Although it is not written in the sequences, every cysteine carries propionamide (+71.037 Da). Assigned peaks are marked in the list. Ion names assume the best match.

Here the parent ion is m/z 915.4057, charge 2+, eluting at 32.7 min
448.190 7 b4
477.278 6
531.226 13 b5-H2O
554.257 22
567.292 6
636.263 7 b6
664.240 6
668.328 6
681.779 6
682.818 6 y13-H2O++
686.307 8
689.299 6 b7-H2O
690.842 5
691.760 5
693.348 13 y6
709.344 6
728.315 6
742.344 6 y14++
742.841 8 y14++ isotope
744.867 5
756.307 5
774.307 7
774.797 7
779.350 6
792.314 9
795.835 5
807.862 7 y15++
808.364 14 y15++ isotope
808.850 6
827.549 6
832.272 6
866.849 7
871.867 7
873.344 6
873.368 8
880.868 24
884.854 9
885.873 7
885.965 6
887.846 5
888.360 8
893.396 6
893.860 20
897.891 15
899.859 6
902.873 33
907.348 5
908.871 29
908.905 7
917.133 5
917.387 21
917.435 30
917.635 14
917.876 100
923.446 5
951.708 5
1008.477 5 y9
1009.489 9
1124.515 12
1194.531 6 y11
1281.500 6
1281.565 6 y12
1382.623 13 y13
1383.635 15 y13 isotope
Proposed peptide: SQMTTSADTDVDTSKDK
Estimated confidence: 0.85
Modified residues: none
Share of listed intensity explained: 19%
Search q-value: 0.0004
Precursor neutral mass: 1828.797 Da
Termini: one end was not made by the enzyme
Stretches of unproven order: S1-Q2, A7-D8, T9-V11, D12-K17

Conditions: Sampled organism(s): Homo sapiens. Sample details: material: cerebral cortex; clinical group: chronic traumatic encephalopathy; extract: sarkosyl-insoluble fraction. The proteins had been digested by trypsin. Tandem mass spectra were obtained on timsTOF Pro.